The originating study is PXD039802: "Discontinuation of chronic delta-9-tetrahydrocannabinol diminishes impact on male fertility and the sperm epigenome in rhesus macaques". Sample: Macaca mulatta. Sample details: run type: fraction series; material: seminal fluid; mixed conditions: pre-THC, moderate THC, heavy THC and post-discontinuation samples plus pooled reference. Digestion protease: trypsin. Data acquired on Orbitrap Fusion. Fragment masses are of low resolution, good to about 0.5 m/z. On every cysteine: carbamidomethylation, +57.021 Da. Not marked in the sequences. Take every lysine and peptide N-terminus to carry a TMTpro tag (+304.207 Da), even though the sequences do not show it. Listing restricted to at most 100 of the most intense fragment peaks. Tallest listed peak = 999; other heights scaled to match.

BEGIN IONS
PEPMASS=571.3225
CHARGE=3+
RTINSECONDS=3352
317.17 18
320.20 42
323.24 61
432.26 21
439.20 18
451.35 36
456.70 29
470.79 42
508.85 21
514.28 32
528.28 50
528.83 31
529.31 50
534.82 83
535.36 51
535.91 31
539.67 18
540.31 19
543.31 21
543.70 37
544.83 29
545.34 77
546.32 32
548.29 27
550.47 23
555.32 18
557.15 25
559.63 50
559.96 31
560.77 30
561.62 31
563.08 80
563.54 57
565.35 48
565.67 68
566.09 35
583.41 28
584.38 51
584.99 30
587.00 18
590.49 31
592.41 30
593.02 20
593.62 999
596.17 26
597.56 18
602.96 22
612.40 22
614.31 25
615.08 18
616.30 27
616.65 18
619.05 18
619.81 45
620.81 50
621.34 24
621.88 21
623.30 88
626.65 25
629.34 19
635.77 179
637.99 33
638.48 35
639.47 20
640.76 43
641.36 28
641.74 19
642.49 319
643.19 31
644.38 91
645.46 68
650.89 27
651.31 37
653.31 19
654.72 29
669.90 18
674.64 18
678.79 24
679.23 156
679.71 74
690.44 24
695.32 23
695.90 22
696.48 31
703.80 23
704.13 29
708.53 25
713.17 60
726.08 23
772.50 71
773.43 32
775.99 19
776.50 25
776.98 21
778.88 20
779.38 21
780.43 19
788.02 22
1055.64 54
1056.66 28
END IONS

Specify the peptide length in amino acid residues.
12 amino acid residues.

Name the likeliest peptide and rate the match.
HSQPWQVLVASR
Conf.: very high, 99%

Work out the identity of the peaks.
y4 432.26; y5 545.34; y6 644.38; y7 772.50; y9 1055.64; y11 2+ 635.77; b2 529.31; b6 2+ 534.82; y5 isotope 546.32; y7 isotope 773.43; y9 isotope 1056.66

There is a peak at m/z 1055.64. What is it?
The ion at m/z 1055.64 is y9, corresponding to the last 9 residues (PWQVLVASR), charge 1+.